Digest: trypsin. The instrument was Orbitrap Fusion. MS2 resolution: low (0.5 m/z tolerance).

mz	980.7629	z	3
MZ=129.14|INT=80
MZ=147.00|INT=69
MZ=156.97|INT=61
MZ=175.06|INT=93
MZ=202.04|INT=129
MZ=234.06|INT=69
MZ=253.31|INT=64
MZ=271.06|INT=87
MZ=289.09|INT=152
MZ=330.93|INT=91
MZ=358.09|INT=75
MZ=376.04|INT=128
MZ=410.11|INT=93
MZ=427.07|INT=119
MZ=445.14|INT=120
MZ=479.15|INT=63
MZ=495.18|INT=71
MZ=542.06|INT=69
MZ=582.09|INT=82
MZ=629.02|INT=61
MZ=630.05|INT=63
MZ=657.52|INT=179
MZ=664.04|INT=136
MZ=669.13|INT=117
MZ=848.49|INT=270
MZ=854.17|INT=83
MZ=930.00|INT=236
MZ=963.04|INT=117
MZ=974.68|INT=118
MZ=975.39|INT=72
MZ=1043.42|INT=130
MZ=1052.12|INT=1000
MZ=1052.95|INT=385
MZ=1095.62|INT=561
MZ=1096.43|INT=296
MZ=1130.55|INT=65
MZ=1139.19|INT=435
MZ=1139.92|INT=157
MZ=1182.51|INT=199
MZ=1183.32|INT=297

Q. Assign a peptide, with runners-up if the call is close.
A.
#1 SSNSSNSSSPFYRPEPSSSTNASSSSSSK, probability 0.99

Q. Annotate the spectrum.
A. 234.06 y(2) | 495.18 y(5) | 582.09 y(6) | 669.13 y(7) | 854.17 y(9) | 657.52 y(14)²⁺ | 848.49 y(17)²⁺ | 930.00 y(18)²⁺ | 1052.12 y(20)²⁺ | 1095.62 y(21)²⁺ | 1139.19 y(22)²⁺ | 1182.51 y(23)²⁺ | 175.06 b(2) | 289.09 b(3) | 376.04 b(4) | 664.04 b(7) | 129.14 y(1)-H2O | 156.97 b(2)-H2O | 271.06 b(3)-H2O | 358.09 b(4)-H2O | 445.14 b(5)-H2O | 974.68 prec-H2O³⁺